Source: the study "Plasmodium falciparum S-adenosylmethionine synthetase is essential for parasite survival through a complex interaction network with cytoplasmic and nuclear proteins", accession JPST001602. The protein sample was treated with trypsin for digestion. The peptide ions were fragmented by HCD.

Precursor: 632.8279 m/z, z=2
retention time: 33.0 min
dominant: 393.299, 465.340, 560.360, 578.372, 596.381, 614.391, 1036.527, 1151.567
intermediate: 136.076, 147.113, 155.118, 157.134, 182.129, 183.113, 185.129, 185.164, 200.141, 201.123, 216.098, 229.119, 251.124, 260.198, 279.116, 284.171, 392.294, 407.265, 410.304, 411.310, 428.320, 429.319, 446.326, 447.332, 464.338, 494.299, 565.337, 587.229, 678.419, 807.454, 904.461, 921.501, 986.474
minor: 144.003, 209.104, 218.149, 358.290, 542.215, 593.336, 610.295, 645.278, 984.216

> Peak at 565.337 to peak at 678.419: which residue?
Taking the difference yields 113.082, in agreement with leucine or isoleucine (L/I), residue mass 113.084.

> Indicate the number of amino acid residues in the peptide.
Length: 11 residues.

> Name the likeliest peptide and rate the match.
IDDNEIASFIK, probability 99%

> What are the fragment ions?
147.11 is y1, 201.12 is a2, 229.12 is b2, 260.20 is y2, 407.27 is y3, 494.30 is y4, 565.34 is y5, 587.23 is b5, 678.42 is y6, 807.45 is y7, 904.46 is y8-NH3, 921.50 is y8, 1036.53 is y9, 1151.57 is y10